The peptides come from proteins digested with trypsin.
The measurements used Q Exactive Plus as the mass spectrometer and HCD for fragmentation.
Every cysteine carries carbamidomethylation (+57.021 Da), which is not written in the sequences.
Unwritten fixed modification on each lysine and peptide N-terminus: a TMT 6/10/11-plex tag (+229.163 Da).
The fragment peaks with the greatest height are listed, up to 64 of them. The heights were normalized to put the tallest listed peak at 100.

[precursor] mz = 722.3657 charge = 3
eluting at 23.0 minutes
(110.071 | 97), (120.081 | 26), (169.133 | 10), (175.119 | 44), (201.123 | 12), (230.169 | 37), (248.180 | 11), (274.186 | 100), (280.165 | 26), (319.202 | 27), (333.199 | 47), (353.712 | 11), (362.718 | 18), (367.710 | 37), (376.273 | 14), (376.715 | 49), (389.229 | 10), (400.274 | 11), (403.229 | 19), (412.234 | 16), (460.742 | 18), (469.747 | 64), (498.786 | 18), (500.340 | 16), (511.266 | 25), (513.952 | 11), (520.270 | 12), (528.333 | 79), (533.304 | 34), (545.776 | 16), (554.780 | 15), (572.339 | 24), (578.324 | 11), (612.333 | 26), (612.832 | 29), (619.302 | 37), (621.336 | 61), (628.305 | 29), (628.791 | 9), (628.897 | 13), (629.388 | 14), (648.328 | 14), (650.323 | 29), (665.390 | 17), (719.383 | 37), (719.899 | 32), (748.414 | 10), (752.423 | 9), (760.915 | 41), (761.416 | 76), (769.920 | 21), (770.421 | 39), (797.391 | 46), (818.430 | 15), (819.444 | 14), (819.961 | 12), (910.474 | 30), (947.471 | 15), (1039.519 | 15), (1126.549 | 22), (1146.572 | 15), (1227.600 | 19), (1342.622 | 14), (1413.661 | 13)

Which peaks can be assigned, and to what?
y1 = 175.12; y2 = 274.19; y5 = 650.32; y6 = 797.39; y7 = 910.47; y10 = 1227.60; y11 = 1342.62; y12 = 1413.66; b2 = 400.27; b3 = 528.33; b4 = 665.39; b4++ = 333.20; b5 = 752.42; b5++ = 376.72; b6++ = 412.23; b7++ = 469.75; b8++ = 520.27; b10++ = 628.31; b5-H2O++ = 367.71; b6-H2O++ = 403.23; b7-H2O++ = 460.74; b8-H2O++ = 511.27; b9-H2O++ = 554.78; b10-H2O++ = 619.30; a3 = 500.34; imm(H) = 110.07; imm(F) = 120.08; whole tag = 230.17

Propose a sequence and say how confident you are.
1. IGQHSADTSELFFNDVR | 99%
Apparently also in the isolation window: IARPDVDSASPVTVVGAAEVADTGTVR, charge 4, m/z 721.39; its peaks: y5 = 533.30; y6 = 648.33; y8 = 818.43; y9 = 947.47; y12 = 1146.57